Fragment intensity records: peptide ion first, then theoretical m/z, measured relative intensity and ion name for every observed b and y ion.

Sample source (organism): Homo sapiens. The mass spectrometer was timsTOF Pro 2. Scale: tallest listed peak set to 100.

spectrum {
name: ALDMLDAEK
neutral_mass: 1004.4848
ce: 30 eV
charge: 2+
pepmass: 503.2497
Peak m/z | norm. int. | assignment
821.371 | 100 | y7+
462.219 | 80 | y4+
934.455 | 60 | y8+
347.193 | 50 | y3+
276.155 | 32 | y2+
706.344 | 26 | y6+
575.304 | 22 | y5+
}

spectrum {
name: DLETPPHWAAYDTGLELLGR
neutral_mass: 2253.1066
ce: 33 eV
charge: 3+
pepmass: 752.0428
Peak m/z | norm. int. | assignment
1013.505 | 100 | y18++
1118.526 | 83 | b10+
568.801 | 74 | y10++
700.435 | 73 | y6+
556.261 | 71 | b5+
898.460 | 71 | y16++
587.351 | 69 | y5+
757.457 | 68 | y7+
898.910 | 66 | b16++
849.934 | 58 | y15++
973.531 | 54 | y9+
358.161 | 46 | b3+
1207.632 | 45 | y11+
458.309 | 43 | y4+
459.209 | 33 | b4+
858.504 | 28 | y8+
1278.669 | 28 | y12+
801.407 | 14 | y14++
948.984 | 14 | y17++
}

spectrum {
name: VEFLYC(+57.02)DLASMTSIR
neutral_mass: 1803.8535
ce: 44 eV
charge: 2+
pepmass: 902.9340
Peak m/z | norm. int. | assignment
993.503 | 100 | y9+
694.355 | 90 | y6+
476.283 | 62 | y4+
1153.534 | 52 | y10+
652.334 | 48 | b5+
878.476 | 46 | y8+
1316.597 | 35 | y11+
376.187 | 33 | b3+
1429.681 | 31 | y12+
765.392 | 12 | y7+
}

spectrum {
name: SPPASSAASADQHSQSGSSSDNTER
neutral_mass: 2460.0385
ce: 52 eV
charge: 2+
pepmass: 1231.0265
Peak m/z | norm. int. | assignment
519.252 | 100 | y4+
756.352 | 90 | b9+
942.416 | 88 | b11+
895.375 | 72 | y8+
1391.578 | 11 | y13+
}

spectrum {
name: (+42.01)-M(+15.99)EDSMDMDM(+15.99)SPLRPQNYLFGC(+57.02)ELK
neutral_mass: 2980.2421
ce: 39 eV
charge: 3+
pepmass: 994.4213
Peak m/z | norm. int. | assignment
911.469 | 100 | y15++
984.987 | 99 | y16++
549.270 | 98 | y4+
1013.290 | 92 | b8+
867.953 | 89 | y14++
898.263 | 86 | b7+
807.301 | 84 | b13++
753.360 | 83 | y6+
1058.410 | 82 | b17++
1368.662 | 78 | y11+
1108.021 | 64 | y18++
606.292 | 60 | y5+
1165.534 | 58 | y19++
762.885 | 48 | y12++
1247.357 | 45 | b10+
1143.550 | 35 | y9+
767.222 | 31 | b6+
1344.410 | 27 | b11+
1042.501 | 21 | y17++
}